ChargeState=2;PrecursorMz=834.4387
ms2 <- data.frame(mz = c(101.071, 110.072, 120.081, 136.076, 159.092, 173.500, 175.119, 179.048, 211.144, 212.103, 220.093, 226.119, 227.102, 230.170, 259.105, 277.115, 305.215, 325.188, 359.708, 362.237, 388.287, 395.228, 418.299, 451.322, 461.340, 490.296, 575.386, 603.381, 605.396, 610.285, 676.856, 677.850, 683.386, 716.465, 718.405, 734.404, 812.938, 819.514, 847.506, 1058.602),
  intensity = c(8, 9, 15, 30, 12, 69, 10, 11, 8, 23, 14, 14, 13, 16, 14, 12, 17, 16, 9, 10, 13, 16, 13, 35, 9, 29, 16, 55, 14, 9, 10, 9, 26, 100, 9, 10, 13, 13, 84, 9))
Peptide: [TMTpro]-GQILMPNIGYGSN (99%)
Mods: a TMTpro tag on the N-terminus; Formula: C67[13C]7H119N17[15N]2O22S; Calculated mass: 1666.8673 Da; Precursor mass error: -2.7 ppm; Matched intensity: 56%; Backbone bonds with an ion: 8 of 12; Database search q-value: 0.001; From protein: Large ribosomal subunit protein eL32 (Rpl32, P62911); Residues: 51-63; Specificity: one end was not made by the enzyme
Ion assignments: 101.071 = imm Q; 136.076 = imm Y; 212.103 = internal PN; 220.093 = y2; 259.105 = y3-H2O; 277.115 = y3; 305.215 = cleaved tag; 325.188 = internal PNI; 362.237 = b1; 490.296 = b2; 575.386 = a3; 603.381 = b3; 610.285 = y6; 716.465 = b4; 819.514 = a5; 847.506 = b5; 1058.602 = b7

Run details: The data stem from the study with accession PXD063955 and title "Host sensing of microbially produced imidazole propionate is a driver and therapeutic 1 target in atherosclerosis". Sample organism: Mus musculus. Protease: trypsin. Note that the data were acquired on Orbitrap Fusion with HCD fragmentation.